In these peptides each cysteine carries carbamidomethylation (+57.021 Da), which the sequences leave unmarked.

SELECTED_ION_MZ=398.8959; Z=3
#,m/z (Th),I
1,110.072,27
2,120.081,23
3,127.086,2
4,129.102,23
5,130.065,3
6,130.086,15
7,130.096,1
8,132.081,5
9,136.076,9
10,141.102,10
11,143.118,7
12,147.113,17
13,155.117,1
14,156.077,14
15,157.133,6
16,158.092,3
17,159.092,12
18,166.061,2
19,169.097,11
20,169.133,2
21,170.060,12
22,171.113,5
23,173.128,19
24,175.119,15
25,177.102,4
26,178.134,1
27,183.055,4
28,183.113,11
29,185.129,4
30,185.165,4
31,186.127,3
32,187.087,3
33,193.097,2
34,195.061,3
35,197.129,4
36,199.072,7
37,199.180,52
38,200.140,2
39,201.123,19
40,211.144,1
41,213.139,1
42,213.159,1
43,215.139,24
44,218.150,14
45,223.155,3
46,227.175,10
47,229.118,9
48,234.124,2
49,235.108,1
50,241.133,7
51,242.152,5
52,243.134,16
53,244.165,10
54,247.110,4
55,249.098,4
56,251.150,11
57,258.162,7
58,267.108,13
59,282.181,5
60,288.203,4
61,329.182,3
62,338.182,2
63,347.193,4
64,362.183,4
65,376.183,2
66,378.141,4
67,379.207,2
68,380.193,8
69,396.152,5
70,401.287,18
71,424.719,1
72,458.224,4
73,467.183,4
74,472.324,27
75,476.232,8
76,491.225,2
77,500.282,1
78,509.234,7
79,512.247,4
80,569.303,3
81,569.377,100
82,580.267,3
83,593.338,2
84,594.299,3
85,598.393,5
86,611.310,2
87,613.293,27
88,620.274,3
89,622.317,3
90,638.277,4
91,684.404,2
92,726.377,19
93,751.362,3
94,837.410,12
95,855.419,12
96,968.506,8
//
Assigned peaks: y1 +K = 147.113, y2 +A = 218.150, y3 +E = 347.193, y4 +E = 476.232, y5 +H = 613.293, y6 +L = 726.377, y7 +E = 855.419, y8 +L = 968.506, b2 +LI = 227.175, y1-H2O = 129.102, y1-NH3 = 130.086, y2-H2O = 200.140, y2-NH3 = 201.123, y3-H2O = 329.182, y4-H2O = 458.224, y7-H2O = 837.410, a2 = 199.180, internal-ELH-H2O = 362.183, internal-HEE-H2O = 378.141, internal-ELH = 380.193, internal-HEE = 396.152, internal-ELHE = 509.234, imm(H) = 110.072
Candidate peptides:
  LILELHEEAK: 0.99
Calculated monoisotopic mass: 1193.6656 Da
Precursor error: +0.2 ppm
Explained intensity: 36%
Backbone bonds with an ion: 8 of 9
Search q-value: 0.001
Order taken from the database: none

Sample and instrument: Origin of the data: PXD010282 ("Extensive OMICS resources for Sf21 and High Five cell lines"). The study covers Spodoptera frugiperda and Trichoplusia ni. Conditions of this sample: strain: Sf21; material: cells; extract: tryptic peptides, high pH reversed-phase prefractionated; method: MaxQuant Andromeda peak list, HCD FTMS. The proteins had been digested by trypsin. The peak lists were processed by MaxQuant, which moves fragments of known charge to their 1+ m/z.